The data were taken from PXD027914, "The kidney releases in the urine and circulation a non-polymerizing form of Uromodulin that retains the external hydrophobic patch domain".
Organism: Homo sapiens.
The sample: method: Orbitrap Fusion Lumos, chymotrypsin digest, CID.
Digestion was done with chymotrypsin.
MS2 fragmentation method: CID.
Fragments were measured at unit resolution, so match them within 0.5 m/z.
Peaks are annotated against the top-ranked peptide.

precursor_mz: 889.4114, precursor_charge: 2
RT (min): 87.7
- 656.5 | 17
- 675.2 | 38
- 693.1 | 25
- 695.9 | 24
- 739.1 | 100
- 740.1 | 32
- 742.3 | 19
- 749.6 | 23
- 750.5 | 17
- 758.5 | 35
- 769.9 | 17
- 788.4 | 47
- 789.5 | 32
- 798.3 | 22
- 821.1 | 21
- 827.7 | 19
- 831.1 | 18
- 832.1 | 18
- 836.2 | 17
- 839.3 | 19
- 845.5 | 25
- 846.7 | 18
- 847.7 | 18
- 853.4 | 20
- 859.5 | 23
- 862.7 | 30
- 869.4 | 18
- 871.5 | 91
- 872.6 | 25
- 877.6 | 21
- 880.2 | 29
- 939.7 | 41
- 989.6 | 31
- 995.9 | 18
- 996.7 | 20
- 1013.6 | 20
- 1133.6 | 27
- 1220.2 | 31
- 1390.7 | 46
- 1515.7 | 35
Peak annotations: [(939.7, "y8"), (1133.6, "y10 +PP"), (1390.7, "y12 +PC[Carbamidomethyl]"), (695.9, "y12++"), (742.3, "b6"), (839.3, "b7 +P"), (1515.7, "b13"), (758.5, "b13++")]
Peptide call: NC[Carbamidomethyl]LPC[Carbamidomethyl]PPRFTGSQPF
Conf.: 0.99
Formula: C78H116N22O22S2 | Calculated monoisotopic mass: 1776.8076 Da | Precursor mass error: +0.4 ppm | Bond coverage: 5 of 14 | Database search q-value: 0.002 | Source protein: Thrombospondin-1 (THBS1, P07996) | Protein positions: 616-630 | Species: Homo sapiens | Precursor neutral mass: 1776.808 Da | Residues the ladder does not order: N1-L3, P4-C5, R8-Q13, P14-F15